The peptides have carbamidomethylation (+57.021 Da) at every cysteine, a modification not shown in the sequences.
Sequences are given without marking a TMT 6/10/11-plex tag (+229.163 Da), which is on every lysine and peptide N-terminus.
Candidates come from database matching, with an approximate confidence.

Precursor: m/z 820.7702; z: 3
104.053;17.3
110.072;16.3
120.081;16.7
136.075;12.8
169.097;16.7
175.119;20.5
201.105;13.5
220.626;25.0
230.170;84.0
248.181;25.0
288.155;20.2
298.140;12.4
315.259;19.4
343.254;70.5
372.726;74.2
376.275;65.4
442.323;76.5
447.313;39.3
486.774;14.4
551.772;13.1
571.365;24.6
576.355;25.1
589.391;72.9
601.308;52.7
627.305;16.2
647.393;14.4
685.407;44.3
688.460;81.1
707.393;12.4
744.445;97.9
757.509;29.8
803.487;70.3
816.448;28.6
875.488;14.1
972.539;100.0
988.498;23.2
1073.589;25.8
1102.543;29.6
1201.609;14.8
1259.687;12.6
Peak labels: 376.275: y1; 447.313: y2; 576.355: y3; 647.393: y4; 744.445: y5; 372.726: y5^2+; 875.488: y6; 972.539: y7; 486.774: y7^2+; 1073.589: y8; 1259.687: y10; 571.365: b3; 685.407: b4; 816.448: b5; 988.498: b7; 1102.543: b8; 1201.609: b9; 169.097: PA internal; 288.155: SVT internal; 298.140: PAE internal; 104.053: M immonium; 230.170: cleaved tag
Proposed peptide: EVLNMGDNVSVTPMPAEAK (almost certain)
Chemical formula: C100[13C]8H180N24[15N]2O34S2 | Share of listed intensity explained: 55% | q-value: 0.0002 | Measured neutral mass: 2459.289 Da | Residues the ladder does not order: E1-L3, G6-D7, S10-V11

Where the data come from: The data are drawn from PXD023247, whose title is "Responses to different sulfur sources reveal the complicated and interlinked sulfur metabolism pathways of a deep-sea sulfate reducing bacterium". organism=Oceanidesulfovibrio marinus. The sample: run type: fraction series; strain: CS1; material: cells. The proteins had been digested by trypsin. Instrument: Q Exactive Plus (fragmentation by HCD).